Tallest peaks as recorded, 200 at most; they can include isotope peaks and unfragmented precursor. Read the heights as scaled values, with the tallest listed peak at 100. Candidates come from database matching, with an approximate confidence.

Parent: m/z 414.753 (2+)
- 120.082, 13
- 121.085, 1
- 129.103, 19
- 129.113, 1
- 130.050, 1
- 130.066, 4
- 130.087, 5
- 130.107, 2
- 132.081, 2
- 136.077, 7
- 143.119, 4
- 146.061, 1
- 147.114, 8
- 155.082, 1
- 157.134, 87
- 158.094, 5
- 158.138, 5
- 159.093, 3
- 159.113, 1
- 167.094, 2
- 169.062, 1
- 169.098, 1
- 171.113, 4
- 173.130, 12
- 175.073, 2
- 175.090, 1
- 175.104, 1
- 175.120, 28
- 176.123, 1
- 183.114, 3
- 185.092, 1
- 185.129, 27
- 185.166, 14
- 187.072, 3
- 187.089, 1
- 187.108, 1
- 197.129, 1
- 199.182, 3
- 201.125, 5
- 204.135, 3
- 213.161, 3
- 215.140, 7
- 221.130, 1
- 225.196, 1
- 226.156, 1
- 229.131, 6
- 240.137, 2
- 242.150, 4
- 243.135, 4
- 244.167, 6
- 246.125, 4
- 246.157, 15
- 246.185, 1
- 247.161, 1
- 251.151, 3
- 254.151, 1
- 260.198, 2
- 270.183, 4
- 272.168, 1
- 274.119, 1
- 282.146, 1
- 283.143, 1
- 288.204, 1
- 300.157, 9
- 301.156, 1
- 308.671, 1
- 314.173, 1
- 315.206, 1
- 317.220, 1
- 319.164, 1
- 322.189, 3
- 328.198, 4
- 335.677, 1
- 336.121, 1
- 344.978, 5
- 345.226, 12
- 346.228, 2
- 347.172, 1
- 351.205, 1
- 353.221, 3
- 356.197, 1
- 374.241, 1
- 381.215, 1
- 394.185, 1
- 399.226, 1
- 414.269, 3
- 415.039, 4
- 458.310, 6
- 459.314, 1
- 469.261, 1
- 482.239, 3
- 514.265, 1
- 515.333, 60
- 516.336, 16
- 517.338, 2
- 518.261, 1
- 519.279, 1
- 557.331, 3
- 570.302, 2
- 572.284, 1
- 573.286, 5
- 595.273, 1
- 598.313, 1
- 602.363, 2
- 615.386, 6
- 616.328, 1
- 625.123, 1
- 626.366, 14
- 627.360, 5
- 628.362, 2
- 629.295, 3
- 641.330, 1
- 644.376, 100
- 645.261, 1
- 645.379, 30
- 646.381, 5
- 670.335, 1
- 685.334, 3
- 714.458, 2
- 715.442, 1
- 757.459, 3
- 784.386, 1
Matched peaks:
129.11  R immonium
143.12  int GL-CO
157.13  a2
158.09  y1-NH3
158.14  a2 13C
169.06  int EG-H2O
171.11  int GL
175.12  y1
176.12  y1 13C
185.13  b2
185.17  int LV-CO
187.07  int EG
213.16  int LV
215.14  int LE-CO
229.13  y2-NH3
243.14  int LE
246.16  y2
247.16  y2 13C
270.18  int GLV
282.15  int LEG-H2O
300.16  int LEG
314.17  b3
328.20  y3-NH3
345.23  y3
346.23  y3 13C
399.23  int EGLV
458.31  y4
459.31  y4 13C
515.33  y5
516.34  y5 13C
517.34  y5 13C2
626.37  y6-H2O
644.38  y6
645.38  y6 13C
646.38  y6 13C2
757.46  y7
Peptide: ALEGLVAR
Estimated confidence: 99%
Could also be: none
Modifications: none
Formula: C36H65N11O11
Intensity explained: 69%
Observed mass: 827.491 Da
Residues the ladder does not order: none

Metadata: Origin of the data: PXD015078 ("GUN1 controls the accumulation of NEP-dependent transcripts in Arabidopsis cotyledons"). Derived from Arabidopsis thaliana. Recorded for this sample: strain: Col-0; genotype: wild type; material: seedlings (cotyledons); treatment: lincomycin; time: 6 days after sowing; extract: soluble protein fraction. The digestion used trypsin. Measurements were performed with Q Exactive as the instrument.